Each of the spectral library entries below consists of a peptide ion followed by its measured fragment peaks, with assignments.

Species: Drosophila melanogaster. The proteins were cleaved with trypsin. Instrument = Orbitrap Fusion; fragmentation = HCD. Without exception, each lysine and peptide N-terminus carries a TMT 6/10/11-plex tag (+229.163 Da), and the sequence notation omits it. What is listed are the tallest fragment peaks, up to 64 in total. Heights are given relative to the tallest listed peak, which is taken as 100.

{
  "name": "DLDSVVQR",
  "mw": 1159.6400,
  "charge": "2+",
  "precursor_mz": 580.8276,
  "mz": [588.346,660.340,573.308,759.409,230.170,175.119,1003.522,816.458,1005.529,345.197,858.477,1006.588,731.414,1002.522,1005.582,286.151,1004.582,458.281,741.398,674.356,834.478,642.330,376.276,931.485,703.374,705.434,268.140,229.167,329.238,248.181,269.124,489.360,385.219,301.244,228.134,273.212,430.286,933.546,303.177,787.440,158.092,673.354,402.246,571.823,368.193,833.475,985.497,986.538,632.345,545.313,188.160,646.361,830.482,618.402,988.506,186.153,704.432,1003.580,661.408,713.403,154.061,501.317,805.451,375.271],
  "rel": [100.0,91.9,85.4,85.3,72.9,69.5,58.6,51.3,44.1,40.8,37.9,37.2,35.1,29.5,28.3,27.4,26.7,25.1,21.4,20.4,19.7,19.6,19.5,15.0,14.2,13.4,12.8,12.8,12.6,12.4,12.3,12.2,11.7,11.4,10.9,10.7,10.3,10.3,10.0,9.8,9.0,7.9,7.8,7.5,7.4,7.1,6.6,6.3,6.2,6.1,6.1,6.0,6.0,5.9,5.6,5.5,5.5,5.3,5.0,5.0,4.7,4.7,4.6,4.6],
  "assignment": ["y5","b4","b3","b5","whole tag","y1","","y7","","b1","b6","","a5","","","y2-17","","b2","b5-18","","","b4-18","","","y6","","","","","","","","y3-17","","int(VQ)","","a2","","y2","","y1-17","","y3","prec-18^2","","","","b7","a4","a3","","","a6","","","","","","","","","y4","",""]
}
Conf.: 0.99

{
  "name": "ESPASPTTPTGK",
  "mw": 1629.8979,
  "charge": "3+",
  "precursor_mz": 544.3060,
  "mz": [631.398,701.367,534.345,614.335,433.297,446.245,673.372,683.357,316.202,230.170,181.097,586.340,359.213,171.113,881.458,376.276,282.145,199.108,732.446,185.092,899.468,613.388,258.155,268.129,376.711,516.334,797.473,871.473,418.250,357.721,238.119,570.345,331.218,972.521,833.494,671.357,1000.516,272.152,513.287,855.441,256.129,336.200,428.235,153.102,481.297,982.506,351.187,342.181,500.303,264.134,254.150,157.097,358.265,688.420,657.377,491.756,432.227,587.372,495.285,630.395,478.303,159.092,366.726,441.232],
  "rel": [100.0,88.7,64.1,55.7,51.1,37.4,30.4,28.3,21.9,19.3,18.1,16.5,16.0,14.7,11.8,10.7,10.5,9.9,8.5,8.4,8.2,7.2,6.6,6.2,5.1,5.1,4.9,4.8,4.8,4.3,4.3,4.1,4.0,3.8,3.5,3.5,3.3,3.2,3.2,3.2,3.1,3.1,2.9,2.9,2.9,2.8,2.8,2.8,2.7,2.7,2.7,2.6,2.6,2.6,2.5,2.4,2.3,2.2,2.2,2.1,2.1,2.1,2.0,2.0],
  "assignment": ["y4","b5","y3","b4","y2","b2","a5","b5-18","y4^2","whole tag","int(PT-18)","a4","b1","int(PT-28)","b7-18","y1","","int(PT)","y5","int(SP)","b7","y4-18","","","","y3-18","","a7","a2","y5-18^2","int(SPA-18)","","a1","a8","y6","","b8","","","","int(SPA)","","b2-18","","","b8-18","","","","","","int(SP-28)","y1-18","","","","","","","","","","y5^2",""]
}
Conf.: 0.99

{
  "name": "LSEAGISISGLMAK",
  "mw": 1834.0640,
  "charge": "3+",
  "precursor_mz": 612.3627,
  "mz": [687.387,447.312,376.275,578.353,869.493,800.471,887.503,714.471,230.170,835.491,159.092,748.459,492.302,630.366,489.359,805.429,559.329,918.513,772.477,1144.641,691.437,435.250,444.255,393.233,240.134,357.739,173.128,617.418,475.344,787.419,201.123,226.119,270.145,1121.550,343.254,728.414,603.402,594.356,258.145,890.518,457.297,718.397,477.794,1126.630,584.324,183.113,367.229,669.377,700.420,297.681,120.081,600.391,490.319,636.428,900.504,710.403,1087.619,430.286,143.118,859.455,1000.588,982.579,315.686,464.307],
  "rel": [100.0,91.4,85.5,72.9,58.6,46.7,45.8,40.6,33.9,32.3,29.9,29.4,27.1,26.5,24.8,23.3,20.5,17.3,14.3,14.1,12.9,12.9,12.2,11.1,10.9,10.8,10.4,9.8,9.6,9.4,9.3,8.7,8.4,8.3,8.3,8.2,8.1,7.7,7.5,7.3,7.2,7.2,7.1,6.9,6.8,6.5,6.2,6.0,5.8,5.8,5.4,5.3,5.2,4.9,4.9,4.6,4.4,4.3,4.3,4.2,4.1,3.8,3.6,3.6],
  "assignment": ["b5","y2","y1","y3","b7-18","b6","b7","","whole tag","y6","","y5","","b4","","","b3","","a6","b10","y4","","","","int(GIS-18)","","int(IS-28)","","","","int(IS)","","","","b1","","","y10-18^2","int(GIS)","","","","","b10-18","","int(IS-18)","","b5-18","","","","","","","","","b9","b2","","","b8","b8-18","",""]
}
Conf.: 0.99

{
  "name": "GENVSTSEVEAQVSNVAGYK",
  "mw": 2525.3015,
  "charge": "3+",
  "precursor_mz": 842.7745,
  "mz": [667.397,1033.498,596.360,230.170,376.275,629.345,967.540,817.425,716.377,1132.566,530.276,1261.609,434.721,539.338,628.386,886.446,904.456,508.247,766.465,779.448,443.726,229.118,880.508,601.350,400.209,1332.646,698.366,136.076,1005.503,200.103,358.692,799.414,301.150,1015.488,1066.608,1191.597,175.119,248.180,499.242,202.082,199.071,183.076,416.233,217.082,566.787,529.317,1190.594,774.345,311.134,349.686,183.113,300.118,927.497,1461.706,201.123,304.161,391.205,240.098,555.308,315.176,490.237,517.252,677.381,329.145],
  "rel": [100.0,88.8,73.5,64.0,54.4,46.7,36.4,29.7,29.4,29.0,27.2,24.6,24.4,20.5,19.7,19.3,18.6,17.2,17.1,16.3,16.3,15.0,14.5,14.5,13.8,13.2,12.1,11.8,11.3,10.8,10.4,10.2,9.9,9.8,9.6,9.4,9.4,9.3,9.1,9.1,9.0,8.9,8.8,8.6,8.6,8.6,7.8,7.7,7.4,7.4,6.8,6.5,6.3,6.1,5.5,5.5,5.4,5.4,5.2,5.1,5.1,5.1,5.0,4.9],
  "assignment": ["y4","b8","y3","whole tag","y1","b4","y7","b6","b5","b9","b3","b10","","y2","","b7-18","b7","","y5","","","int(EV)","y6","a4","","b11","b5-18","imm Y","a8","int(AQ)","","b6-18","int(NVS)","b8-18","y8","","","","","int(SN)","int(SE-18)","","b2","int(SE)","","","","","int(EAQ-18)","","","","","","int(EV-28)","","","","","","","","","int(EAQ)"]
}
Conf.: 0.99

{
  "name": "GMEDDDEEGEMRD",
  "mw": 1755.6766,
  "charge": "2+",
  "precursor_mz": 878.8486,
  "mz": [892.355,865.335,421.186,980.362,607.250,777.328,662.301,230.170,1021.398,1095.389,821.332,273.119,287.191,736.293,1601.563,547.274,1599.557,1150.440,418.232,1336.504,271.122,390.237,1207.462,404.159,306.159,750.308,519.279,1210.416,1122.445,993.403,847.325,1308.509,492.223,187.071,1598.557,1582.535,259.196,1584.542,1486.537,1527.520,290.145,820.371,812.327,1581.535,288.149,188.160,847.462,175.119,1484.529,316.113,298.103,245.077,1339.458,963.336,1470.503,705.343,590.223,186.153,231.097,869.841,621.265,1078.364,874.345,732.298],
  "rel": [100.0,90.1,72.2,62.7,59.0,57.3,55.1,50.6,43.5,40.0,38.3,31.4,30.4,29.4,29.2,27.6,26.9,26.6,25.9,25.5,24.1,21.5,21.4,17.0,15.8,15.3,14.4,13.9,13.6,13.2,12.7,12.6,11.6,11.4,10.7,10.0,9.6,9.6,9.2,9.1,9.0,8.5,8.5,8.4,8.3,7.8,7.7,7.4,7.2,7.1,6.8,6.6,6.2,6.0,6.0,5.8,5.7,5.5,5.5,5.5,5.5,5.3,5.3,5.2],
  "assignment": ["b6","y7","y3","y8","y5","b5","b4","whole tag","b7","y9","","y2-17","b1","y6","","b3","","b8","b2","b10","","a2","b9","y3-17","","","a3","y10","a8","a7","y7-18","a10","","int(EG)","","","a1","","","","y2","","b12^2","","int(MR)","","","","","int(EEG)","int(EEG-18)","int(ED)","y11","y8-17","y12","","y5-17","","","prec-18^2","","y9-17","b6-18",""]
}
Conf.: 0.99

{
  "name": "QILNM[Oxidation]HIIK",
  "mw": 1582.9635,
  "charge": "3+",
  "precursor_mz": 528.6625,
  "mz": [489.359,698.440,602.444,376.275,781.477,471.313,584.397,230.170,577.322,845.475,763.401,445.774,358.229,437.260,459.771,368.206,507.329,490.289,735.406,477.773,501.323,147.076,739.503,416.234,159.092,671.408,294.112,423.241,513.323,781.379,370.255,343.254,670.445,223.155,846.438,491.770,717.379,699.403,315.259,230.113,753.482,549.327,342.223,443.318,391.242,251.150,469.260,464.758,516.314,737.487,612.428,502.316,292.702,534.315,349.723,559.311,259.075,193.108,918.536,330.233,910.437,426.291,689.385,472.296],
  "rel": [100.0,52.6,49.8,46.6,33.6,27.6,25.2,23.5,21.4,19.4,17.2,16.6,15.6,14.4,12.4,12.2,12.2,11.4,10.9,10.8,10.4,10.4,10.2,9.9,9.4,8.7,7.5,7.5,7.1,6.7,6.5,6.5,6.3,5.9,5.9,5.7,5.5,5.2,5.1,5.0,4.7,4.6,4.3,4.3,4.2,4.0,3.8,3.7,3.6,3.5,3.4,3.3,3.1,3.1,3.0,2.8,2.8,2.7,2.7,2.7,2.7,2.6,2.6,2.6],
  "assignment": ["y2","b4","y3","y1","b5-64","b2","b3","whole tag","","b5","","","b1","","","","prec-64^3","","","","","","y4","","","","","","","","y4^2","","a4","int(HI-28)","","b6^2","","","","","","","","a2","","int(HI)","","","","","","","","","","","","","b6-64","a1","","","",""]
}
Conf.: 0.99